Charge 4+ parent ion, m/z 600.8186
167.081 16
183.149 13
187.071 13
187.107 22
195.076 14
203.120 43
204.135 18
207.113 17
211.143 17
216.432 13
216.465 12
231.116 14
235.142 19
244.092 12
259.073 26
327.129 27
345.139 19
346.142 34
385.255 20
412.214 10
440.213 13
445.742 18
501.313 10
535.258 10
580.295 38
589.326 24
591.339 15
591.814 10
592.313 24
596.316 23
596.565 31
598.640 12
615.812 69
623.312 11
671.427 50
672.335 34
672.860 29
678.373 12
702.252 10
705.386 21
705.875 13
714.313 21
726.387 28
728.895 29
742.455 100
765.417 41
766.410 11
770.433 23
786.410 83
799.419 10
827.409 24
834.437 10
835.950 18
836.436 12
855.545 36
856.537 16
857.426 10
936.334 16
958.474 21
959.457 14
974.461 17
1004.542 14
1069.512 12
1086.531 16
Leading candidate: QM[Oxidation]LGERLFPLIQTMHSNLAGK
Probability: 0.90
Modified residues: oxidation on M2 | Elemental formula: C105H174N30O30S2 | Calculated mass: 2399.2454 Da | Backbone bonds with an ion: 7 of 20 | Organism: Mus musculus | Neutral mass: 2399.245 Da
Peak labels: 187.11 -> y2-NH3; 204.14 -> y2; 259.07 -> b2-NH3; 535.26 -> y10-NH3++; 589.33 -> y6; 592.31 -> b10-H2O++; 596.32 -> precursor-H2O++++; 596.57 -> precursor-NH3++++; 705.39 -> y13++; 726.39 -> y7; 827.41 -> b7-NH3; 857.43 -> y8; 958.47 -> y9; 1069.51 -> y10-NH3; 1086.53 -> y10

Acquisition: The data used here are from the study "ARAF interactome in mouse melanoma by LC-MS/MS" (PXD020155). Species of origin: Mus musculus. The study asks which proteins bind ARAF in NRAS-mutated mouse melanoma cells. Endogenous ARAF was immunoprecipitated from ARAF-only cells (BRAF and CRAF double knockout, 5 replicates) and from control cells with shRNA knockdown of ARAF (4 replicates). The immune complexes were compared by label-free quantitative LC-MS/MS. Conditions of this sample: strain: NRAS-mutated mouse melanoma cells; material: cultured melanoma cells; medium: HAM F-12 with 10% fetal bovine serum; extract: anti-ARAF immunoprecipitation, on-bead tryptic digest. The digestion used trypsin. Which instrument and fragmentation? Q Exactive HF-X and HCD.